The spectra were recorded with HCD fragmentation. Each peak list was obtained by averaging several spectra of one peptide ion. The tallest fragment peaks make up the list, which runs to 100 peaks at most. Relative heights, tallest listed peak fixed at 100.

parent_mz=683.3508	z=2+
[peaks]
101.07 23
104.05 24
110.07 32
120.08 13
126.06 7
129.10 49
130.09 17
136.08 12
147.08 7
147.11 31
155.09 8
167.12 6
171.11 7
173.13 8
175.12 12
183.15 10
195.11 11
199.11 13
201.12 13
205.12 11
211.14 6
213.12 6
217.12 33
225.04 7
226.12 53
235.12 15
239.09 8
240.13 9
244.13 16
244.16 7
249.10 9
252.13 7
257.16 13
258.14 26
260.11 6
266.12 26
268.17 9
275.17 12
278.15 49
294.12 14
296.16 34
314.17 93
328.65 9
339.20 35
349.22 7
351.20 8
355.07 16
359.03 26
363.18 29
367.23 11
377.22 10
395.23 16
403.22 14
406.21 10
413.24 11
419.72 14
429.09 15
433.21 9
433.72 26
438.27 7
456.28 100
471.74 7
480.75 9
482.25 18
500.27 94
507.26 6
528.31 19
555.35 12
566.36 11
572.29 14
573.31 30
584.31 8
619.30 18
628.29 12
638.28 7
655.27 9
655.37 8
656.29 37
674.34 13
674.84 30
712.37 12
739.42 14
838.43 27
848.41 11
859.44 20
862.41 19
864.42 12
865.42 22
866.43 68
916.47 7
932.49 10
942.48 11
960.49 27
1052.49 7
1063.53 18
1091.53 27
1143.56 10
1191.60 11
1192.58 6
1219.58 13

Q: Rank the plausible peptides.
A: RGLQEAGFTMQK, 99%

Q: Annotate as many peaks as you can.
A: 147.11 = y1 | 275.17 = y2 | 406.21 = y3 | 507.26 = y4 | 584.31 = b5 | 712.37 = b7 | 859.44 = b8 | 960.49 = b9 | 480.75 = b9++ | 1091.53 = b10 | 1219.58 = b11 | 129.10 = y1-H2O | 130.09 = y1-NH3 | 257.16 = y2-H2O | 258.14 = y2-NH3 | 942.48 = b9-H2O | 471.74 = b9-H2O++ | 932.49 = a9 | 1063.53 = a10 | 1191.60 = a11 | 674.34 = p-H2O++ | 674.84 = p-NH3++ | 101.07 = imm Q | 104.05 = imm M | 120.08 = imm F | 1192.58 = a11 M+1